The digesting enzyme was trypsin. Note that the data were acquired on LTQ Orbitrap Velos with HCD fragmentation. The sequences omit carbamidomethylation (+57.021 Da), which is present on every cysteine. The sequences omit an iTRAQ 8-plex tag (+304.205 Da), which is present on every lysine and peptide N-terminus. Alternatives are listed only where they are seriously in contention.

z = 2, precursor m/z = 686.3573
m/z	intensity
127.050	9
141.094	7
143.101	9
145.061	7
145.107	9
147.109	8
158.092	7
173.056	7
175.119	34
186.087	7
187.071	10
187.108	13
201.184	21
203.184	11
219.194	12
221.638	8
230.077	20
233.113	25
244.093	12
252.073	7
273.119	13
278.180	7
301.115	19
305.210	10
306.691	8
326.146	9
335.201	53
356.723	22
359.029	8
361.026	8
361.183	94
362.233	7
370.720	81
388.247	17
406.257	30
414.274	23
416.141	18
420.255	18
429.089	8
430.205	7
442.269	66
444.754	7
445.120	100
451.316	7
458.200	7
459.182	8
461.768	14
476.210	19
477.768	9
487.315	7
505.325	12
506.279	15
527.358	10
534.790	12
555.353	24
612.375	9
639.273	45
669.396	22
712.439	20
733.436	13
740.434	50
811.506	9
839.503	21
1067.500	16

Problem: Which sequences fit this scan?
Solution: TVIDYN[+0.9840]GER (very high)

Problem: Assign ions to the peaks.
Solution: y1 at 175.119, y3 at 361.183, y4 at 476.210, y5 at 639.273, b1 at 406.257, b2 at 505.325, b4 at 733.436, y1-NH3 at 158.092, y4-H2O at 458.200, y4-NH3 at 459.182, b2-H2O at 487.315, tag ion at 305.210

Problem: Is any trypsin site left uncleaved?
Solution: The peptide contains none.

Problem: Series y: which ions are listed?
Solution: y1, y3, y4 and y5.

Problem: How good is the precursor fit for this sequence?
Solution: By calculation the m/z is 686.3565, which means an error of +1.2 ppm.